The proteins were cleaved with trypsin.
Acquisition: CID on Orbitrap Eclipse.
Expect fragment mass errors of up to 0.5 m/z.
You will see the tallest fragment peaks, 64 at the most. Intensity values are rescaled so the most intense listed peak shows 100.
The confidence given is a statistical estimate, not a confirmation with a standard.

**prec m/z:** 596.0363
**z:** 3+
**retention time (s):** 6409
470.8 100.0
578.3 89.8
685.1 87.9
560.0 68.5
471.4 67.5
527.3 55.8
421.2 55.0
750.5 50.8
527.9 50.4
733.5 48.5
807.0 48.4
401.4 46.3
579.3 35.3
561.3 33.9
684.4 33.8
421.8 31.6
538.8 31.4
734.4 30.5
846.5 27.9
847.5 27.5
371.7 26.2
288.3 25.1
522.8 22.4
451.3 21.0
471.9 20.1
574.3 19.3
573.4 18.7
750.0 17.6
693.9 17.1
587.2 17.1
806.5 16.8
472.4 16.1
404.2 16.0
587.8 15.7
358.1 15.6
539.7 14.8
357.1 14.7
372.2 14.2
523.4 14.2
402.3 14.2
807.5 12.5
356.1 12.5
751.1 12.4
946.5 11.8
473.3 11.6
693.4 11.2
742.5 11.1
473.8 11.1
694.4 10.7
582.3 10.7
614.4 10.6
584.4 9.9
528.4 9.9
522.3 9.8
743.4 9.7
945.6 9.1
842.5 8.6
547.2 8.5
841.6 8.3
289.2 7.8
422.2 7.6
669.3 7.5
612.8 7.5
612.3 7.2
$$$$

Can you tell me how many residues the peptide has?
Residues: 13.

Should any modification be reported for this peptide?
Yes, it carries a TMTpro tag on the N-terminus and carbamidomethylation on C8.

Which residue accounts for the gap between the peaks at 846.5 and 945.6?
With a residue mass of 99.1, valine (V) matches the gap of 99.1.

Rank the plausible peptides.
1) [TMTpro]-VPLQVVLC[Carbamidomethyl]TALLR (confidence 0.99)

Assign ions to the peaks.
288.3 y(2), 401.4 y(3), 472.4 y(4), 573.4 y(5), 733.5 y(6), 846.5 y(7), 945.6 y(8), 522.8 y(9)++, 587.2 y(10)++, 404.2 b(1), 614.4 b(3), 742.5 b(4), 841.6 b(5), 470.8 b(6)++, 527.3 b(7)++, 693.4 b(10)++, 750.0 b(11)++, 806.5 b(12)++, 684.4 b(10)-H2O++, 402.3 y(3) M+1

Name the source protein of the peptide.
Membrane protein (KY5_2048, A0A291Q6C9), residues 50 to 62.

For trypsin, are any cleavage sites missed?
None.

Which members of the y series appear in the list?
y2, y3, y4, y5, y6, y7, y8, y9 and y10.